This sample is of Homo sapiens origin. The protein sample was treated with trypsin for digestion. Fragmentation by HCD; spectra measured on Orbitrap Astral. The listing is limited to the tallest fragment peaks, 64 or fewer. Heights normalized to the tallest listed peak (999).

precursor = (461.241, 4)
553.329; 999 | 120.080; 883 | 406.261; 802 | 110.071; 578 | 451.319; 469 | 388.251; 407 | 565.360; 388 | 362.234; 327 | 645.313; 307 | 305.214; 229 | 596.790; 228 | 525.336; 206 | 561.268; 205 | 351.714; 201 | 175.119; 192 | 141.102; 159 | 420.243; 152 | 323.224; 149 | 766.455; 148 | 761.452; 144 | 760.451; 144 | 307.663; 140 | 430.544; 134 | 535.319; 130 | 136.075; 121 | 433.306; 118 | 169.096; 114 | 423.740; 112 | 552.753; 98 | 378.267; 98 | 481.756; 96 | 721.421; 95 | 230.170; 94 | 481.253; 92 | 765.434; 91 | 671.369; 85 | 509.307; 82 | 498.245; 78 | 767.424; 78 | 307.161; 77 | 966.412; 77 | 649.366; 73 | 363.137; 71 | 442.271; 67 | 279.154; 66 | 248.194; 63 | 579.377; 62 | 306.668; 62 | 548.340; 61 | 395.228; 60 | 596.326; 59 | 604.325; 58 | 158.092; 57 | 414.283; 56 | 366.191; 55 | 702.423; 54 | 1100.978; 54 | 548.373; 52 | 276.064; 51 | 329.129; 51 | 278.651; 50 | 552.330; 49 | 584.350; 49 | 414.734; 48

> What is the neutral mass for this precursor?
Neutral mass: 1840.935 Da; formula: (m/z − 1.00728) × 4.

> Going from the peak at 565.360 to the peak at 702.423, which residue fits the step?
Spacing 137.063 -> histidine (H), residue mass 137.059.

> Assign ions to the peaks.
- b2, 553.329
- F immonium, 120.080
- b1, 406.261
- H immonium, 110.071
- y1, 451.319
- y2, 565.360
- y9^2, 645.313
- cleaved tag, 305.214
- y8^2, 596.790
- a2, 525.336
- y7^2, 561.268
- y3^2, 351.714
- internal PA-CO, 141.102
- y9^3, 430.544
- b2-H2O, 535.319
- y1-H2O, 433.306
- internal PA, 169.096
- y5^2, 423.740
- y7-NH3^2, 552.753
- a1, 378.267
- y6^2 M+1, 481.756
- b4, 721.421
- y6^2, 481.253
- y2-NH3, 548.340
- y4^2, 395.228
- y3, 702.423
- internal C(cam)D, 276.064
- internal PAC(cam), 329.129
- y5-H2O^2, 414.734

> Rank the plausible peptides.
{"(tmtpro)-TFPAC(cam)DGSHNK(tmtpro)": 0.99}